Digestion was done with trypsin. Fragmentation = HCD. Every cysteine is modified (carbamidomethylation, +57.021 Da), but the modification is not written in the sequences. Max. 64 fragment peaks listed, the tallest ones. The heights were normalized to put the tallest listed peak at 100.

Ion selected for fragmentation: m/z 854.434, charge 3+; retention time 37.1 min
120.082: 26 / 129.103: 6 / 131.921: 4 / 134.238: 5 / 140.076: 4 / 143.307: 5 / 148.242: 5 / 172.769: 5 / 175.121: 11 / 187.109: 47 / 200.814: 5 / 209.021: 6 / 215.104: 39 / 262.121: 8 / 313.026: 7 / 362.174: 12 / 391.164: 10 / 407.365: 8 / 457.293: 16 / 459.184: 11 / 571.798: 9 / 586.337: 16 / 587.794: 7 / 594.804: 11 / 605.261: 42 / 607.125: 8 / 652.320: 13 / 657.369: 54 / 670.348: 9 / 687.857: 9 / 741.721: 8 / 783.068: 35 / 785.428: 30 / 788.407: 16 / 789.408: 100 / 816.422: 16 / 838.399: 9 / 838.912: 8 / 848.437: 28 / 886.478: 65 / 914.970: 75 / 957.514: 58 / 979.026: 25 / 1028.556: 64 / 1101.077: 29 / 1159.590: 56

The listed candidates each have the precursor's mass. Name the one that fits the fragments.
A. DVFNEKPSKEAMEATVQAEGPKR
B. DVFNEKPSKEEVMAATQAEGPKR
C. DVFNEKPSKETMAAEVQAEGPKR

Answer: B

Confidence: 0.99
Peak identities:
ion	m/z
y17^2	914.970
y8	886.478
y10	1028.556
y9	957.514
y11	1159.590
y6	657.369
a2	187.109
b5	605.261
b2	215.104
y21^3	783.068
y7	785.428
p-H2O^3	848.437
imm F	120.082
y18^2	979.026
y4	457.293
y5	586.337
b11^2	652.320
b3	362.174
b4-NH3	459.184
y1	175.121
int(FNE)	391.164
int(PSKEEV)	670.348
y11-NH3^2	571.798
b15^2	838.399
int(FN)	262.121
b10^2	587.794